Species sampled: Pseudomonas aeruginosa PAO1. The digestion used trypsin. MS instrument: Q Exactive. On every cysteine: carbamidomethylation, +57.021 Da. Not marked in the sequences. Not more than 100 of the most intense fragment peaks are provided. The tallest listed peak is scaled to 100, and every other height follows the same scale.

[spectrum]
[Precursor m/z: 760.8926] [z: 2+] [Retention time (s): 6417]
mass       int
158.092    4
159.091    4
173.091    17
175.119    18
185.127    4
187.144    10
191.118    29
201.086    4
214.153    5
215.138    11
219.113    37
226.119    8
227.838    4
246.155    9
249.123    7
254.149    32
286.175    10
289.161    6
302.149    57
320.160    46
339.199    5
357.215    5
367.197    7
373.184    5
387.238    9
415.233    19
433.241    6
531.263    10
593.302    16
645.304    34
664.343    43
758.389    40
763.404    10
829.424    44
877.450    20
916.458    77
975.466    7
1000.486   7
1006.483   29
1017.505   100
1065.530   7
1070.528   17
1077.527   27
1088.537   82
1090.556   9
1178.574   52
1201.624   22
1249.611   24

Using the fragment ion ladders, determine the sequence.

Precursor m/z = 760.8926, charge = 2+, neutral mass = 1519.771 Da.

y ions in order from the C-terminus, measured from water plus a proton (19.018):
y1 175.119: +156.101 = R
y? 289.161: +114.042 = tentatively N, or G + G
y? 531.263: +242.102 = a gap that may be N + Q (this step gives no order)
y? 645.304: +114.041 = N
y? 758.389: +113.085 = L/I
y? 829.424: +71.035 = A
y? 916.458: +87.034 = S
y? 1017.505: +101.047 = T
y? 1088.537: +71.032 = A
y? 1201.624: +113.087 = L/I
Last y -> MH+ (whole peptide): 319.15 = a gap that may be R + Y (this step gives no order)

Reading the b ions from the N-terminus, with a proton (1.007) as the start:
b2 219.113: +218.106 = a gap that may be A + F (this step gives no order)
b3 320.160: +101.047 = T
b4 433.241: +113.081 = L/I
b? 763.404: +330.163 = a stretch of undetermined residues

Putting the steps together: <218.106>TLATSALN<242.102><114.042>R. This is not a full sequence. L is written for L/I.

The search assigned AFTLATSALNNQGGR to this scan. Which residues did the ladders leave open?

AF accounts for the 218.106 gap (calc. 218.106).
NQ accounts for the 242.102 gap (calc. 242.102).
GG accounts for the 114.042 gap (calc. 114.043).
Peptide mass: 1519.774 Da (calculated).

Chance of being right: 99%
Annotated peaks:
y1 175.119
y3 289.161
y5 531.263
y6 645.304
y7 758.389
y8 829.424
y9 916.458
y10 1017.505
y11 1088.537
y12 1201.624
b2 219.113
b3 320.160
b4 433.241
b8 763.404
y1-17 158.092
y10-17 1000.486
y11-18 1070.528
b3-18 302.149
b4-18 415.233
a2 191.118
internal LA 185.127
internal TL-28 187.144
internal TL 215.138
internal FT 249.123
internal TLA 286.175
Probably co-isolated: ATVATAENVAAFEAR (2+, m/z 760.89): b2 173.091, y2 246.155, y5 593.302, y6 664.343, y8 877.450, y10 1077.527, y11 1178.574, y12 1249.611